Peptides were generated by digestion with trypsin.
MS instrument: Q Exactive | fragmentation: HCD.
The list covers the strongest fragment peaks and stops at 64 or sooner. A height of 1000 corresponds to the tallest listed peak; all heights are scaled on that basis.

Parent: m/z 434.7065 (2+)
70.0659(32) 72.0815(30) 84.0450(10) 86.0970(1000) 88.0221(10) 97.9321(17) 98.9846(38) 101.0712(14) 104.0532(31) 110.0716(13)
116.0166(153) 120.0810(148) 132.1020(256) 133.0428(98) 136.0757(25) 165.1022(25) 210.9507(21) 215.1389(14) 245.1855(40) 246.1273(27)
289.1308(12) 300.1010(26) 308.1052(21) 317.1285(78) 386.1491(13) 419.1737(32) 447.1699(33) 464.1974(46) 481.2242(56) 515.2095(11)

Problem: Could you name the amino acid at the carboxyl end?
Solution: Leucine or isoleucine [L/I].

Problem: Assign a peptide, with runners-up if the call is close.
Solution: QGMFC[Carbamidomethyl]LL (90%)

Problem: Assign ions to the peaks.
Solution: 84.0450 imm(Q-NH3), 86.0970 imm(L/I), 101.0712 a1, 104.0532 imm(M), 120.0810 imm(F), 132.1020 y1, 133.0428 imm(C(cam)), 245.1855 y2, 289.1308 a3, 300.1010 b3-NH3, 308.1052 int. FC[Carbamidomethyl], 317.1285 b3, 447.1699 b4-NH3, 464.1974 b4

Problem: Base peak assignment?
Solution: Ion: imm(L/I). m/z: 86.0970. Corresponds to the immonium ion of leucine or isoleucine.

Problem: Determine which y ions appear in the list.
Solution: y1 and y2.